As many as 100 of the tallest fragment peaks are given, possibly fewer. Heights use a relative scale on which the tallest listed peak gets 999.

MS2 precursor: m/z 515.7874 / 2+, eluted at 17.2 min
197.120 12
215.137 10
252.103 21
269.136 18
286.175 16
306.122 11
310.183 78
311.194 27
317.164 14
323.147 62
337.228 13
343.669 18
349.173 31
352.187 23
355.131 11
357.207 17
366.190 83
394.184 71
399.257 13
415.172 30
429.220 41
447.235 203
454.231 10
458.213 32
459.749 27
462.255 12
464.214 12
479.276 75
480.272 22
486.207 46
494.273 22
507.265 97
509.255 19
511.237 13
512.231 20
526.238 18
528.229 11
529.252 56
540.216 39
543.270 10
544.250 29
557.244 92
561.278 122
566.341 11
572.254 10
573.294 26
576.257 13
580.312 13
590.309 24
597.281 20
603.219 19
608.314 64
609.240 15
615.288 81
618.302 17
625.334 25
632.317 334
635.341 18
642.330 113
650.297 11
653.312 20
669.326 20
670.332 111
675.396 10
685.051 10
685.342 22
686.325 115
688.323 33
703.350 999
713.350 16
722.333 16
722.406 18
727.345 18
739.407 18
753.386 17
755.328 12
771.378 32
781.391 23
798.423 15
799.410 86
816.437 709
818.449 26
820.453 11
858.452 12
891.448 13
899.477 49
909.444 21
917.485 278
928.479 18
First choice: LTIAANHYK [99%]
Elemental formula: C47H75N13O13
Precursor error: -0.5 ppm
Matched intensity: 63%
Bonds covered: 6 of 8
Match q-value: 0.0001
Measured neutral mass: 1029.560 Da
Stretches of unproven order: H7-K9
Interpreted peaks:
| m/z | ion |
|---|---|
| 215.137 | b2 |
| 286.175 | int TIA |
| 323.147 | int ANH |
| 343.669 | y6-NH3^2+ |
| 394.184 | int AANH |
| 399.257 | b4 |
| 415.172 | int NHY |
| 447.235 | y3 |
| 486.207 | int ANHY |
| 543.270 | y4-H2O |
| 544.250 | y4-NH3 |
| 561.278 | y4 |
| 615.288 | y5-NH3 |
| 632.317 | y5 |
| 686.325 | y6-NH3 |
| 703.350 | y6 |
| 799.410 | y7-NH3 |
| 816.437 | y7 |
| 899.477 | y8-H2O |
| 917.485 | y8 |

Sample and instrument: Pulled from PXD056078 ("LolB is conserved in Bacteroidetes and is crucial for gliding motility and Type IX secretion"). Species sampled: Flavobacterium johnsoniae. Digestion: trypsin. Measured on timsTOF Pro.